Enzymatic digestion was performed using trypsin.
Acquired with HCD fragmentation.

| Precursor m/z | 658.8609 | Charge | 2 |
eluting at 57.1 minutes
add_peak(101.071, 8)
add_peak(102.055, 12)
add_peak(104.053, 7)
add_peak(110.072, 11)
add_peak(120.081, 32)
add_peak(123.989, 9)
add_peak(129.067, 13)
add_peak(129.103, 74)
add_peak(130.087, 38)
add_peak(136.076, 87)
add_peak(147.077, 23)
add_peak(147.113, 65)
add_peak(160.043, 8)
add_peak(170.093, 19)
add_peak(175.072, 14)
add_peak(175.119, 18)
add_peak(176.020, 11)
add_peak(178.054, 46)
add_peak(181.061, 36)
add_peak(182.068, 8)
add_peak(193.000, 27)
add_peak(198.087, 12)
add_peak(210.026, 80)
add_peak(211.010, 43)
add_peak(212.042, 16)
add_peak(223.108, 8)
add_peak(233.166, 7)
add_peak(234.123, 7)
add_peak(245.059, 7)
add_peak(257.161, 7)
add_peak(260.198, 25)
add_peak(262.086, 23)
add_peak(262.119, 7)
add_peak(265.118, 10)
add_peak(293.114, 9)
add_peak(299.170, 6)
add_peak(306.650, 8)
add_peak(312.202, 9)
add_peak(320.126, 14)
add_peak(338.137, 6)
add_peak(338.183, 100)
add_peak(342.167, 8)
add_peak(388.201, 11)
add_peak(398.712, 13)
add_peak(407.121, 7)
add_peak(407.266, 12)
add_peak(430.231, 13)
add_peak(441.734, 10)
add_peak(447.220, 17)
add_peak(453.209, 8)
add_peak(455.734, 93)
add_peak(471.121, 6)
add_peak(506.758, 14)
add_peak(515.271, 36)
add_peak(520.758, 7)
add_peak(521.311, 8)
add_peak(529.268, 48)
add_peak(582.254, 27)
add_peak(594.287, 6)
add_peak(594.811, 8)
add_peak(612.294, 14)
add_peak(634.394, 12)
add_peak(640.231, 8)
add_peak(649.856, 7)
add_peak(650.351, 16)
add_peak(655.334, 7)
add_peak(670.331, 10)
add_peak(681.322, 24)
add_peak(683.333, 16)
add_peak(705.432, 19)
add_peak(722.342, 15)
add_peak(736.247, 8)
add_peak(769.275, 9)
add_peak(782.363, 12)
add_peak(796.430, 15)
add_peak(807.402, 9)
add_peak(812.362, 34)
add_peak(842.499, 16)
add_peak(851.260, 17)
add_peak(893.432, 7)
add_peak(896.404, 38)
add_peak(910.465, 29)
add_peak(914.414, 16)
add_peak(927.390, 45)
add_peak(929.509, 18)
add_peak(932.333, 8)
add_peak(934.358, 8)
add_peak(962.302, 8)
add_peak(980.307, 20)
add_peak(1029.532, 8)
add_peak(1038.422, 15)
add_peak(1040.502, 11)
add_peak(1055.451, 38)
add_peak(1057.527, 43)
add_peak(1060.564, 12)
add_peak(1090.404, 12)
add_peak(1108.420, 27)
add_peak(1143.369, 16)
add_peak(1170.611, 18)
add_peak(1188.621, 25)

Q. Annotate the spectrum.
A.
* 147.113 = y1 +K
* 260.198 = y2 +I
* 407.266 = y3 +F
* 521.311 = y4 +N
* 634.394 = y5 +L
* 705.432 = y6 +A
* 1060.564 = y9 +MSH
* 1188.621 = y11 +GA
* 594.811 = y11^2
* 257.161 = b3 +KGA
* 388.201 = b4 +M
* 612.294 = b6 +SH
* 306.650 = b6^2
* 683.333 = b7 +A
* 342.167 = b7^2
* 398.712 = b8^2 +L
* 910.465 = b9 +N
* 455.734 = b9^2
* 1057.527 = b10 +F
* 529.268 = b10^2
* 1170.611 = b11 +I
* 129.103 = y1-18
* 130.087 = y1-17
* 594.287 = b6-18
* 893.432 = b9-17
* 447.220 = b9-17^2
* 1040.502 = b10-17
* 520.758 = b10-17^2
* 655.334 = a7
* 1029.532 = a10
* 649.856 = precursor-18^2
* 650.351 = precursor-17^2
* 299.170 = ALN internal
* 104.053 = imm(M)
* 110.072 = imm(H)
* 120.081 = imm(F)

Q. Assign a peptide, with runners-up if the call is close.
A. KGAMSHALNFIK (0.99)

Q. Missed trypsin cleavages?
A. 1 (after K1).

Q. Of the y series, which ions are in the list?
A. y1, y2, y3, y4, y5, y6, y9 and y11.